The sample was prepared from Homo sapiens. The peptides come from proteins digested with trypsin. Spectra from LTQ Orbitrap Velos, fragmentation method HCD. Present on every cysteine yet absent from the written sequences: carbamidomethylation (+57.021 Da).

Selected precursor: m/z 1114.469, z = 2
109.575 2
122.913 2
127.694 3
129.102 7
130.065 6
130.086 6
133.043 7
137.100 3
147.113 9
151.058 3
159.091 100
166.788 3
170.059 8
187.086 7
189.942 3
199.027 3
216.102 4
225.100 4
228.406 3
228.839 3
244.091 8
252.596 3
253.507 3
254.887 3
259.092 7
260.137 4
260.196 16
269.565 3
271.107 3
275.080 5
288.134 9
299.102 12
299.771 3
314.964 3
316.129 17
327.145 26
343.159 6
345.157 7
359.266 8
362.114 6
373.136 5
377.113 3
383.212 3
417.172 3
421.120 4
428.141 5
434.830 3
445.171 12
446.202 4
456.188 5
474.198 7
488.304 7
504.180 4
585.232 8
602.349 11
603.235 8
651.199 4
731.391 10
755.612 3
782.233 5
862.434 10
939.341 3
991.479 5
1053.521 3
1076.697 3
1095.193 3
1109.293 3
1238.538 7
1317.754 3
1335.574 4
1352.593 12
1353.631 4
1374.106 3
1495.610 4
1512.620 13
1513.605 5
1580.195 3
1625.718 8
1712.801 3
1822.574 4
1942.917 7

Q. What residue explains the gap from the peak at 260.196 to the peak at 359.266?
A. Spacing 99.070 -> valine (V), residue mass 99.068.

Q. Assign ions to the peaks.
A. 129.102 is y1-18, 130.086 is y1-17, 133.043 is immonium C(cam), 147.113 is y1, 159.091 is immonium W, 244.091 is internal EN, 259.092 is internal EE, 260.196 is y2, 275.080 is internal CN, 288.134 is internal TW, 316.129 is internal WE, 327.145 is b3-18, 343.159 is internal NEV, 345.157 is b3, 359.266 is y3, 362.114 is internal CNS, 373.136 is internal ENE, 377.113 is internal SCE, 421.120 is internal CEM, 445.171 is internal WEE, 446.202 is a4, 456.188 is b4-18, 474.198 is b4, 488.304 is y4, 585.232 is b5-18, 602.349 is y5, 603.235 is b5, 731.391 is y6, 862.434 is y7, 991.479 is y8, 1238.538 is y10, 1335.574 is y11-17, 1352.593 is y11, 1495.610 is y12-17, 1512.620 is y12, 1625.718 is y13

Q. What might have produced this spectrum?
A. GTWEELCNSCEMENEVLK
Reliability: very high

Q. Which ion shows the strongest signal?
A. The signal at m/z 159.091 corresponds to immonium W, namely the immonium ion of tryptophan.